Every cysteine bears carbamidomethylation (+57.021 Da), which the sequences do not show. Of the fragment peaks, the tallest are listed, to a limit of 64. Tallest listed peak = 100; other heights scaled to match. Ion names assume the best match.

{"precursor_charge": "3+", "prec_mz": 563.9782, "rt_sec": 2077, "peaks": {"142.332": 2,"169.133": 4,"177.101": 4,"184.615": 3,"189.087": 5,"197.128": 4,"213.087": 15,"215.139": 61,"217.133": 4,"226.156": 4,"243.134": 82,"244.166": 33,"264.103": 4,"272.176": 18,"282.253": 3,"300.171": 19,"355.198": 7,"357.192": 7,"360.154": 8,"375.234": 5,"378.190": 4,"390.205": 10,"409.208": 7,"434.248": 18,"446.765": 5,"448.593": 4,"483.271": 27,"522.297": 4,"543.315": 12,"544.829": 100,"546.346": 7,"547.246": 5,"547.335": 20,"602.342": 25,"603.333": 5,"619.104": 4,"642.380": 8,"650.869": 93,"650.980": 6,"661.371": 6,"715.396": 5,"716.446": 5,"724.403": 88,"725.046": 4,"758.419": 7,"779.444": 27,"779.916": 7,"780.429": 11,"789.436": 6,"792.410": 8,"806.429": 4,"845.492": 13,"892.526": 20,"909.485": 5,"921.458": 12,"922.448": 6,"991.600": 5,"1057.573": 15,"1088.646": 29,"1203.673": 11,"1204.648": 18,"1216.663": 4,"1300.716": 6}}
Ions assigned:
169.133	internal PV-28
197.128	internal PV
213.087	internal PD
215.139	a2
226.156	y2-18
243.134	b2
244.166	y2
355.198	y3-18
360.154	internal FPD
390.205	b3
409.208	internal PDPV
434.248	y12^3
446.765	y8^2
483.271	y13^3
522.297	internal PDPVI
543.315	y5
544.829	y10^2
602.342	y11^2
642.380	y6
650.869	y12^2
715.396	y13-18^2
724.403	y13^2
779.444	y7
779.916	y14-18^2
892.526	y8
991.600	y9
1088.646	y10
1203.673	y11
1300.716	y12
Sequence: LEFPDPVIHVAVEPK
Reliability: almost certain
Mods: none
Monoisotopic mass: 1688.9138 Da
Precursor error: -0.6 ppm
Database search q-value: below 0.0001
From protein: Elongation factor G (fusA2, A0A0D8FXL9)
Location: 402-416
Measured neutral mass: 1688.913 Da
Specificity: one end was not made by the enzyme

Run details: Species sampled: Ferrimicrobium acidiphilum DSM 19497. Recorded for this sample: strain: DSM 19497; material: cells. The peptides result from digestion with trypsin. MS2 spectra: HCD, acquired on Orbitrap Fusion.